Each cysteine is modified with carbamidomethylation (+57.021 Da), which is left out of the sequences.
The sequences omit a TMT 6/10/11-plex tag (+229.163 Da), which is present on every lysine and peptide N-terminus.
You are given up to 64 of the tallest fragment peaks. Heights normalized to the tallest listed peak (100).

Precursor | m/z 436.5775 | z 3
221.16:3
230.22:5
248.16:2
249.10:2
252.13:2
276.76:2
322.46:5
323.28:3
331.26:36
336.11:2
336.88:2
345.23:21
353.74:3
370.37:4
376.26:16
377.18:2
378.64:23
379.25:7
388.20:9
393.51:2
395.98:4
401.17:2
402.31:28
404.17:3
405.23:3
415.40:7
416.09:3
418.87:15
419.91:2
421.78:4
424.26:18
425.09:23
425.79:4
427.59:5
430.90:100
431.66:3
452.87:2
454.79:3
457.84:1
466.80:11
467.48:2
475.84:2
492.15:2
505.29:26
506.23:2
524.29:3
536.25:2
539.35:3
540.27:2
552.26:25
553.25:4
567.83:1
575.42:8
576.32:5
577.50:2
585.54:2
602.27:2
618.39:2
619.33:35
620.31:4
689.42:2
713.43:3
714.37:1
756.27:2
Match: GHQHNEK
Probability: 0.98
Molecular formula: C50[13C]8H92N16[15N]2O16; Monoisotopic mass: 1306.7148 Da; Precursor error: -3.1 ppm; Share of listed intensity explained: 60%; Bonds covered: 5 of 6; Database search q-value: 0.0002; Protein match: Zinc finger protein 318 (Zfp318, F1M0H0)
Peak identities: 376.26 y1 | 505.29 y2 | 619.33 y3 | 378.64 y4++ | 424.26 b2 | 552.26 b3 | 345.23 b4++ | 402.31 b5++ | 466.80 b6++ | 602.27 y3-NH3 | 524.29 a3 | 430.90 parent-H2O+++ | 377.18 y1 M+1 | 506.23 y2 M+1 | 553.25 b3 M+1 | 620.31 y3 M+1

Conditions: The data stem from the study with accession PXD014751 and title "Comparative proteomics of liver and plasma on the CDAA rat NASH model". Sampled organism(s): Rattus norvegicus. Conditions of this sample: strain: Han Wistar (RjHan:WI); time: 12 weeks on diet; diet: CDAA and CSAA animals mixed in one TMT plex. Digestion: trypsin. The fragmentation method was CID, and the measurements were made on Orbitrap Fusion Lumos. Fragment tolerance: 0.5 m/z.